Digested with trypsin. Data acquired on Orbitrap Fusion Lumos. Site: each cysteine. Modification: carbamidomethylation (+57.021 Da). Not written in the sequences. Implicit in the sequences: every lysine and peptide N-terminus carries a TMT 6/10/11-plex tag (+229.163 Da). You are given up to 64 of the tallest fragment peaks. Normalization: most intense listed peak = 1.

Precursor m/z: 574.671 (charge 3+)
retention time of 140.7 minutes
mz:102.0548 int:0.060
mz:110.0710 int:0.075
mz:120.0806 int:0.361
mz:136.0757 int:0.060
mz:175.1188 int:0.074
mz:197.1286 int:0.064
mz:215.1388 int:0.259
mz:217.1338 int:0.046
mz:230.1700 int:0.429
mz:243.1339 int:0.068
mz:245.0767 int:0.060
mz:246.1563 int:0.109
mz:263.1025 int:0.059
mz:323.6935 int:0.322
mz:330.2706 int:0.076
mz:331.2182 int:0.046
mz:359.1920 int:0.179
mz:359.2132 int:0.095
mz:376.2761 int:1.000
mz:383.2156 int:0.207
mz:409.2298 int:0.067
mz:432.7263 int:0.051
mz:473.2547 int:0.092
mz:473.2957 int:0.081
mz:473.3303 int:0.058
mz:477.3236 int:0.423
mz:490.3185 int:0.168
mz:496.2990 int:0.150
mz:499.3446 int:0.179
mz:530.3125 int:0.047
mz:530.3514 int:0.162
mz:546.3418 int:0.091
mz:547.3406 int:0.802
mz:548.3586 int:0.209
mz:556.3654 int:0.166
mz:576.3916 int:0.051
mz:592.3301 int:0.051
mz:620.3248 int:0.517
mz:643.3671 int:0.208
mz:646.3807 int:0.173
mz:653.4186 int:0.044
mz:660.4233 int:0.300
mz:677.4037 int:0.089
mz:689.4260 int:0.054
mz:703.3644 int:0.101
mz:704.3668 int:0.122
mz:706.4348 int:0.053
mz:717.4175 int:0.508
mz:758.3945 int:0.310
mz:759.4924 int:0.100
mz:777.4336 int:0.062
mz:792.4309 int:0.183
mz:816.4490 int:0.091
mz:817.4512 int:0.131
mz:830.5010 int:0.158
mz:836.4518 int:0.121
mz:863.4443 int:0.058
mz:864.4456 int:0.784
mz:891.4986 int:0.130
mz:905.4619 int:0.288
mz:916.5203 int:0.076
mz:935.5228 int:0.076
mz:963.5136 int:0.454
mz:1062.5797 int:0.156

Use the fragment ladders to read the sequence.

The precursor is at m/z 574.671, its charge is 3+, and its neutral mass is 1720.991 Da.

The y series goes from the C-terminus, and its starting value is water plus a proton (19.018):
y1 376.2761: +357.2583 = K(+229.16)
y2 490.3185: +114.0424 = N
y3 547.3406: +57.0221 = G
y4 660.4233: +113.0827 = L/I
y5 759.4924: +99.0691 = V
What remains between the final y ion and the whole peptide (MH+)? 962.51 = a gap of unknown composition

b series from the N-terminal end, starting value H+ (1.007):
b1 359.2132: +358.2059 = E with the terminal +229.16
b2 473.2547: +114.0415 = N
b3 620.3248: +147.0701 = F
b5 864.4456: +244.1208 = maybe F + P, or L/I + M; order not shown
b6 963.5136: +99.0680 = V
b7 1062.5797: +99.0661 = V

Reading, N- to C-terminus: ENF<244.1208>VVLGNK (unresolved stretches are given as masses). Mass does not tell L from I, so L stands for either.

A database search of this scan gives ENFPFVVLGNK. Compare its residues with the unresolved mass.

PF accounts for the 244.1208 gap (calc. 244.121).
Its calculated mass is 1720.992 Da, and the precursor gives 1720.991.

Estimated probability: 0.99
Fragment matches: y1 at 376.28 | y2 at 490.32 | y3 at 547.34 | y4 at 660.42 | y5 at 759.49 | b1 at 359.21 | b2 at 473.25 | b3 at 620.32 | b5 at 864.45 | b6 at 963.51 | b7 at 1062.58 | y2-NH3 at 473.30 | y3-NH3 at 530.31 | a1 at 331.22 | a3 at 592.33 | a5 at 836.45 | a6 at 935.52 | Imm-E at 102.05 | Imm-F at 120.08 | cleaved tag at 230.17